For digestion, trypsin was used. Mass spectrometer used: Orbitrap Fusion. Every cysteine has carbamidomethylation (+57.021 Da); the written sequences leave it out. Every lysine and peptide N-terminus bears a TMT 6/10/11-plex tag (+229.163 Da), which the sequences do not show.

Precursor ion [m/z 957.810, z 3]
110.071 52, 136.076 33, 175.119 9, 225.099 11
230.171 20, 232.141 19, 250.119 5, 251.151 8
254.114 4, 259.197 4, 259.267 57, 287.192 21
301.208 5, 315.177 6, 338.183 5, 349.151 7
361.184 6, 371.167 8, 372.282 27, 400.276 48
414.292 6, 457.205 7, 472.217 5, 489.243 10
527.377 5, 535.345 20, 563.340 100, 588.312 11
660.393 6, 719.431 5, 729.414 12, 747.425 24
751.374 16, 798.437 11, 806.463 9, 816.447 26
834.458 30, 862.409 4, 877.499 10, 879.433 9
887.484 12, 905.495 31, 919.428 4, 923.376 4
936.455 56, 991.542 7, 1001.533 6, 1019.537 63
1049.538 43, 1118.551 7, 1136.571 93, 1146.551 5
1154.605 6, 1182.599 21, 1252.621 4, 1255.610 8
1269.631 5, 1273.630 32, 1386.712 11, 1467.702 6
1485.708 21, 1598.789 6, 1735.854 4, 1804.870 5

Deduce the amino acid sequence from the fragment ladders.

A precursor at m/z 957.810 with charge 3+ means a neutral mass of 2870.408 Da.

y series, C-terminal end first, starting from the mass of water plus a proton (19.018):
y1 175.119: +156.101 = R
y2 232.141: +57.022 = G
y3 361.184: +129.043 = E
y4 489.243: +128.059 = Q
y5 588.312: +99.069 = V
y6 751.374: +163.062 = Y
y7 879.433: +128.059 = Q
y8 936.455: +57.022 = G
y9 1049.538: +113.083 = L/I
y10 1136.571: +87.033 = S
y11 1273.630: +137.059 = H
y12 1386.712: +113.082 = L/I
Subtract the last y ion from the whole peptide (MH+): 1484.70 = a gap of unknown composition

b series, N-terminal end first, starting from the mass of a proton (1.007):
b1 287.192: +286.185 = G with the terminal +229.16
b2 400.276: +113.084 = L/I
b3 563.340: +163.064 = Y
b4 660.393: +97.053 = P
b5 747.425: +87.032 = S
b6 834.458: +87.033 = S
b7 905.495: +71.037 = A
b8 1019.537: +114.042 = N
b9 1182.599: +163.062 = Y
b10 1269.631: +87.032 = S
b12 1485.708: +216.077 = a gap consistent with D + T, or E + S
b13 1598.789: +113.081 = L/I
b14 1735.854: +137.065 = H

These singly charged ions give only part of the sequence: GLYPSSANYS<gap 216.077>LHSLGQYVQEGR. L is written for L/I.

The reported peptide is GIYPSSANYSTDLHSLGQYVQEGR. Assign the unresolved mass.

216.077: TD, 216.075 by calculation
Its calculated mass is 2870.404 Da, and the precursor gives 2870.408.

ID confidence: confident, 99%
Assigned peaks:
m/z 110.071: immonium H
m/z 136.076: immonium Y
m/z 175.119: y1
m/z 225.099: internal HS
m/z 230.171: tag ion
m/z 232.141: y2
m/z 251.151: internal LH
m/z 259.197: a1
m/z 287.192: b1
m/z 338.183: internal LHS
m/z 349.151: internal ANY
m/z 361.184: y3
m/z 372.282: a2
m/z 400.276: b2
m/z 457.205: internal PSSAN
m/z 472.217: y4-17
m/z 489.243: y4
m/z 535.345: a3
m/z 563.340: b3
m/z 588.312: y5
m/z 660.393: b4
m/z 719.431: a5
m/z 729.414: b5-18
m/z 747.425: b5
m/z 751.374: y6
m/z 806.463: a6
m/z 816.447: b6-18
m/z 834.458: b6
m/z 862.409: y7-17
m/z 877.499: a7
m/z 879.433: y7
m/z 887.484: b7-18
m/z 905.495: b7
m/z 919.428: y8-17
m/z 936.455: y8
m/z 991.542: a8
m/z 1001.533: b8-18
m/z 1019.537: b8
m/z 1049.538: y9
m/z 1118.551: y10-18
m/z 1136.571: y10
m/z 1154.605: a9
m/z 1182.599: b9
m/z 1255.610: y11-18
m/z 1269.631: b10
m/z 1273.630: y11
m/z 1386.712: y12
m/z 1467.702: b12-18
m/z 1485.708: b12
m/z 1598.789: b13
m/z 1735.854: b14
m/z 1804.870: b15-18